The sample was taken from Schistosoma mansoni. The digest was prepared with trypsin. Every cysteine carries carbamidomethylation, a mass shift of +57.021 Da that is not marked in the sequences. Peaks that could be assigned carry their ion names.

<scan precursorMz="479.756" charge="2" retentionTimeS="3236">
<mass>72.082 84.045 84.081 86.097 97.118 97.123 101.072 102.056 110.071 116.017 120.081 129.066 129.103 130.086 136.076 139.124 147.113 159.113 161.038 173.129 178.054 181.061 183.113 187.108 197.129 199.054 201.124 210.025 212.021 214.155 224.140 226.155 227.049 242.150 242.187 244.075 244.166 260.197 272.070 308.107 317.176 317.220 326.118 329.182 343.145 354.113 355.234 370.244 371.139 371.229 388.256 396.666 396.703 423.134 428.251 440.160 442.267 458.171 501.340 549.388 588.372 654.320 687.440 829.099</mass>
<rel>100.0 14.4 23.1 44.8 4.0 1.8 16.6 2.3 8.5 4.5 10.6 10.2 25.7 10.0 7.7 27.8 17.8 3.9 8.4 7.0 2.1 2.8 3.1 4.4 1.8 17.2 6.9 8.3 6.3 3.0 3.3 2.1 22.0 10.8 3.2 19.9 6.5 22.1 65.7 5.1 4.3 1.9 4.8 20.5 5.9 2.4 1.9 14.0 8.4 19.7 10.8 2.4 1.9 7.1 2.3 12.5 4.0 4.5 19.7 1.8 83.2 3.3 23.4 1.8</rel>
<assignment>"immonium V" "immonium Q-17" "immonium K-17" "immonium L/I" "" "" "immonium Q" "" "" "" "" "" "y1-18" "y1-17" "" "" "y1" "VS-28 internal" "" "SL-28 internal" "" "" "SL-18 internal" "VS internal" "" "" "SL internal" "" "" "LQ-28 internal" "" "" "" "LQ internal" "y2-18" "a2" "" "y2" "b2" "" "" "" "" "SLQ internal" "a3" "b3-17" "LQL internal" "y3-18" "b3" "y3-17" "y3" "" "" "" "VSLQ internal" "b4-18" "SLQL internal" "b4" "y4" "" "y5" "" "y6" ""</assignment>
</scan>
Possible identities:
  CQ[-17.0265]VSLQLK | 90%
Molecular formula: C41H71N11O13S